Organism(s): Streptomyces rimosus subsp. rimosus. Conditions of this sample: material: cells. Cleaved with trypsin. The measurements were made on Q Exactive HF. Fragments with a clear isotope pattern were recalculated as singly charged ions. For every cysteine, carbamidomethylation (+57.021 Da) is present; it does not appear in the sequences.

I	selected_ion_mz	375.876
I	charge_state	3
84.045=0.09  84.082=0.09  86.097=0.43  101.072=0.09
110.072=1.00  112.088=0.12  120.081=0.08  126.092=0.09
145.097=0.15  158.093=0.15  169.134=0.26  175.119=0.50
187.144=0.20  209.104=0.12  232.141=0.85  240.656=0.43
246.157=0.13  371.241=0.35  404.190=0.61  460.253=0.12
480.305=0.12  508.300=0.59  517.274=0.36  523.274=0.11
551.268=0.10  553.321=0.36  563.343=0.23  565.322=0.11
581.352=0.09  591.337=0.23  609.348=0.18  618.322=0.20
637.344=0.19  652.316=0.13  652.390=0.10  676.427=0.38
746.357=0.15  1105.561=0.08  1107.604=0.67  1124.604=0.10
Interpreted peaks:
- 175.12: y_1
- 232.14: y_2
- 404.19: y_4
- 517.27: y_5
- 618.32: y_6
- 371.24: b_3
- 508.30: b_4
- 609.35: b_5
- 158.09: y_1-NH3
- 591.34: b_5-H2O
- 480.31: a_4
- 581.35: a_5
- 86.10: immonium L/I
- 110.07: immonium H
- 112.09: immonium R-NH3
Ranking:
  RLTHTLGDGR | 99%
Formula: C46H80N18O15 | Bonds covered: 6 of 9 | Precursor neutral mass: 1124.606 Da